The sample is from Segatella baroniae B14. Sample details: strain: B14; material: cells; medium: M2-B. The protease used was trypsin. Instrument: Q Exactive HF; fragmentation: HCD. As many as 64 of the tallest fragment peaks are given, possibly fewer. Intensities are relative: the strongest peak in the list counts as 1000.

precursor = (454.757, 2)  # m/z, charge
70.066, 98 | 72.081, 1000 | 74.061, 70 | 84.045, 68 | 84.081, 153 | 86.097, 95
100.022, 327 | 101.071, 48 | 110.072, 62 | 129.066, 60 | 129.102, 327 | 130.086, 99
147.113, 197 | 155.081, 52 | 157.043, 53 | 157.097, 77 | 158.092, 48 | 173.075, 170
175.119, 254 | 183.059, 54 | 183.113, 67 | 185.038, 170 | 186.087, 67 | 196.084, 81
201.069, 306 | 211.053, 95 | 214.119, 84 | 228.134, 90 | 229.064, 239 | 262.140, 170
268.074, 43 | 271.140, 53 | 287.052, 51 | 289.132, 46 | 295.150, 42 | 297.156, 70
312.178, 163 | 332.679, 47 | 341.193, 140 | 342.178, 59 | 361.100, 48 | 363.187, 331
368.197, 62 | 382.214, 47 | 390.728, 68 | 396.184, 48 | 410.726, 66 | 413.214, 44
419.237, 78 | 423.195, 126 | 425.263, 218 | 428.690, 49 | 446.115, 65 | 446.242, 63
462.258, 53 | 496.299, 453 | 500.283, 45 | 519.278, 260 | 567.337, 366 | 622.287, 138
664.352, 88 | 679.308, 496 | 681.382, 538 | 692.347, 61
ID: AGVNAALHR - confident
Modifications: none
Molecular formula: C38H65N15O11
Theoretical neutral mass: 907.4988 Da
Share of listed intensity explained: 52%
Bond coverage: 8 of 8
Taxon: Segatella baroniae
Residues the ladder does not order: none
Explained peaks:
m/z 175.119: y1+ +R
m/z 312.178: y2+ +H
m/z 425.263: y3+ +L
m/z 496.299: y4+ +A
m/z 567.337: y5+ +A
m/z 681.382: y6+ +N
m/z 341.193: y6++
m/z 390.728: y7++ +V
m/z 419.237: y8++ +G
m/z 129.066: b2+ +AG
m/z 228.134: b3+ +V
m/z 342.178: b4+ +N
m/z 413.214: b5+ +A
m/z 158.092: y1-NH3+
m/z 295.150: y2-NH3+
m/z 664.352: y6-NH3+
m/z 332.679: y6-NH3++
m/z 382.214: y7-NH3++
m/z 410.726: y8-NH3++
m/z 396.184: b5-NH3+
m/z 101.071: a2+
m/z 446.242: precursor-NH3++
m/z 129.102: int(GV-CO)
m/z 157.097: int(GV)
m/z 186.087: int(NA)
m/z 214.119: int(VN)
m/z 271.140: int(GVN)
m/z 72.081: V immonium
m/z 86.097: L/I immonium
m/z 110.072: H immonium